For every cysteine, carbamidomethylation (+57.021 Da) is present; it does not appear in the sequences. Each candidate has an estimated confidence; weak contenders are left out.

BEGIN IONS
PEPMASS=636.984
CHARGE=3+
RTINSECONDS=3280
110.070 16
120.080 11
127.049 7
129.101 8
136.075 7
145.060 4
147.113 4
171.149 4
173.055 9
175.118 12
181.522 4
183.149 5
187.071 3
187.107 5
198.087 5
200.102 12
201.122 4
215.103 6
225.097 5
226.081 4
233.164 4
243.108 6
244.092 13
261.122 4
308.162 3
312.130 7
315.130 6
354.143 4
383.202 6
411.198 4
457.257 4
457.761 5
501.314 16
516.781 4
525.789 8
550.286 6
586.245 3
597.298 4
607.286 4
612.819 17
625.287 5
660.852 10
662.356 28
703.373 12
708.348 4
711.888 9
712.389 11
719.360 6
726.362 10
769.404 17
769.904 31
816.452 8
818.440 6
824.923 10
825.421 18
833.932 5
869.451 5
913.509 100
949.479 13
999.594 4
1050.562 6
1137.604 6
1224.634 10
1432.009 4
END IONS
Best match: GDAQDVVSSHPLSDVQVR
Assignment confidence: confident
Also possible: nothing close
PTMs: none; Formula: C79H129N25O30; Monoisotopic mass: 1907.9337 Da; Share of listed intensity explained: 73%; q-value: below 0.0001; From protein: ABC transporter transmembrane region domain-containing protein (TGME49_305590, A0A125YR82); Protein positions: 1724-1741; Measured neutral mass: 1907.930 Da; Residues whose order the peaks leave open: G1-D2, S13-D14, V15-V17
Peaks accounted for: {"y1": 175.12, "y4": 501.31, "y6": 703.37, "y7": 816.45, "y8": 913.51, "y8^2": 457.26, "y9": 1050.56, "y9^2": 525.79, "y10": 1137.60, "y11": 1224.63, "y11^2": 612.82, "y12^2": 662.36, "y13^2": 711.89, "y14^2": 769.40, "b2": 173.06, "b3": 244.09, "b6": 586.25, "y9-H2O^2": 516.78, "y15-NH3^2": 824.92, "b3-H2O": 226.08, "b4-H2O": 354.14, "a2": 145.06, "internal DA": 187.07, "internal VS": 187.11, "internal AQ": 200.10, "internal LS": 201.12, "internal DV": 215.10, "internal SH": 225.10, "internal SSH": 312.13, "internal DAQ": 315.13, "internal VSSH": 411.20, "imm H": 110.07, "y8^2+i": 457.76, "y13^2+i": 712.39, "y14^2+i": 769.90, "y15-NH3^2+i": 825.42}

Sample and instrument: Organism: Toxoplasma gondii ME49. Sample details: strain: ME49; extract: in-gel tryptic digest. Proteolytic enzyme: trypsin. Acquisition was done on Orbitrap Eclipse.